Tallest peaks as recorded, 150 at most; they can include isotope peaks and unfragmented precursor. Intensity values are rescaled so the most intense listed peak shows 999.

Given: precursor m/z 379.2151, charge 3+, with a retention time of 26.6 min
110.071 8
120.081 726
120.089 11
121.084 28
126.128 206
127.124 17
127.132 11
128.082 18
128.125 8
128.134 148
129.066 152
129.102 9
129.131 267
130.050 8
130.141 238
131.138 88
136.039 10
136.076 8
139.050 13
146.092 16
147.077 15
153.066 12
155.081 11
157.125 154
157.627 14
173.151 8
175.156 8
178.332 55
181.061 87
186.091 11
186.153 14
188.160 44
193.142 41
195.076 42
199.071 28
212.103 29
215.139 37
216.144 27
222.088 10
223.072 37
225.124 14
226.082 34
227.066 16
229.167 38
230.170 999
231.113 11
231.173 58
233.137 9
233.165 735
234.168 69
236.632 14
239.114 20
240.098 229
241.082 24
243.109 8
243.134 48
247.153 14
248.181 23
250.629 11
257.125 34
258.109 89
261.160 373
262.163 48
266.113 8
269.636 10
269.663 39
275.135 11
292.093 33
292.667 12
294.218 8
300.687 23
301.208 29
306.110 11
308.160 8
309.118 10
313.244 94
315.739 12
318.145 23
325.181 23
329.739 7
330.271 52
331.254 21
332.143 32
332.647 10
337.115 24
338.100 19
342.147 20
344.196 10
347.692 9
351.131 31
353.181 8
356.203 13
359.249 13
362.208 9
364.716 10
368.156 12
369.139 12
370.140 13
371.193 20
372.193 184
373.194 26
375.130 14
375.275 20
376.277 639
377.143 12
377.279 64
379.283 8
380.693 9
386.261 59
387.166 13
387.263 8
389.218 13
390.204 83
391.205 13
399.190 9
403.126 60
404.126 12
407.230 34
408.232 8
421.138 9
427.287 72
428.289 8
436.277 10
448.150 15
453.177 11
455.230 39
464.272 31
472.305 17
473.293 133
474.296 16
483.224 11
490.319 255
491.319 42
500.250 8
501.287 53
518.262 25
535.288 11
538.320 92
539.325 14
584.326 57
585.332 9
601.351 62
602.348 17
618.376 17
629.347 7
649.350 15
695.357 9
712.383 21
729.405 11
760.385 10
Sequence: FLEQQNK(tmt), very likely
Formula: C48[13C]4H83N12[15N]O15; Precursor error: -0.1 ppm; Bond coverage: 5 of 6; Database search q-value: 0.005
Ions assigned:
imm F: 120.081
imm F isotope: 121.084
tag reporter: 126.128
tag reporter: 127.124
tag reporter: 127.132
tag reporter: 128.125
tag reporter: 128.134
tag reporter: 129.131
tag reporter: 130.141
tag reporter: 131.138
internal-LE-CO: 215.139
internal-LE-H2O: 225.124
whole tag: 230.170
whole tag isotope: 231.173
a2: 233.165
a2 isotope: 234.168
internal-EQ-H2O: 240.098
internal-QN: 243.109
internal-LE: 243.134
internal-QQ: 257.125
internal-EQ: 258.109
b2: 261.160
b2 isotope: 262.163
internal-LEQ-H2O: 353.181
y1-NH3: 359.249
a3: 362.208
internal-LEQ: 371.193
b3-H2O: 372.193
b3-H2O isotope: 373.194
y1: 376.277
y1 isotope: 377.279
b3: 390.204
b3 isotope: 391.205
y2-H2O: 472.305
y2-NH3: 473.293
y2-NH3 isotope: 474.296
y2: 490.319
y2 isotope: 491.319
b4-H2O: 500.250
b4: 518.262
y3-NH3: 601.351
y3: 618.376
y4-NH3: 729.405

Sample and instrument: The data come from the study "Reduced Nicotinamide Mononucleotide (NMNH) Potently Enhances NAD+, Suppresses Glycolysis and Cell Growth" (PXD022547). Sample species: Homo sapiens. The digest was prepared with trypsin. For these measurements the instrument was Orbitrap Fusion Lumos and fragmentation was done by HCD.